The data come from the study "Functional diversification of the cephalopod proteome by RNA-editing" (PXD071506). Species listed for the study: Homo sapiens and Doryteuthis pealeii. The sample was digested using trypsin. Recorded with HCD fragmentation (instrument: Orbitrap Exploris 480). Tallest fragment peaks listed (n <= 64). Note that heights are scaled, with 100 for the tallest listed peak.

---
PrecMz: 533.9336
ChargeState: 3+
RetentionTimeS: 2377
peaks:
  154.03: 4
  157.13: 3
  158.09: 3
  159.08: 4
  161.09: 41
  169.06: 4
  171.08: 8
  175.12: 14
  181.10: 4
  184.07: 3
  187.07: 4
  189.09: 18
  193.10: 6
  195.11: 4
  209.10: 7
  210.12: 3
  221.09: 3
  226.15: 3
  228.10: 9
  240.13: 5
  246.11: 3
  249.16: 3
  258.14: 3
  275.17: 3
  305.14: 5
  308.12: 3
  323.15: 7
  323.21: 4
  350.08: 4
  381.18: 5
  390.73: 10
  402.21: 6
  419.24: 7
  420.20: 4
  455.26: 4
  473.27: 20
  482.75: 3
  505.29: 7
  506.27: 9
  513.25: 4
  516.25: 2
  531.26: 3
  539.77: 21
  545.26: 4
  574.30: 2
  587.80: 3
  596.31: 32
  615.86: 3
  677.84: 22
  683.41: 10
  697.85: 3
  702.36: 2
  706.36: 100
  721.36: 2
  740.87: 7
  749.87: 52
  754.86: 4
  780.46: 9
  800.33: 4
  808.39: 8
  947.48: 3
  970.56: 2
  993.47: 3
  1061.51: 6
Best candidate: TSGYINRSSQSPFR - firm
Modifications: none; Theoretical neutral mass: 1598.7801 Da; Mass error: -0.7 ppm; Matched intensity: 69%; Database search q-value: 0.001; Observed mass: 1598.779 Da; Stretches of unproven order: S9-Q10, P12-F13
Peak annotations: 158.09 = y1-17, 161.09 = a2, 171.08 = b2-18, 175.12 = y1, 189.09 = b2, 193.10 = int. GY-28, 210.12 = y3^2+, 221.09 = int. GY, 228.10 = b3-18, 246.11 = b3, 308.12 = int. SGY, 402.21 = y3-17, 419.24 = y3, 482.75 = y8^2+, 506.27 = y4, 531.26 = y9-17^2+, 539.77 = y9^2+, 587.80 = y10-17^2+, 596.31 = y10^2+, 677.84 = y11^2+, 697.85 = y12-17^2+, 706.36 = y12^2+, 721.36 = y6, 740.87 = y13-18^2+, 749.87 = y13^2+, 808.39 = y7, 947.48 = y8-17, 1061.51 = y9-17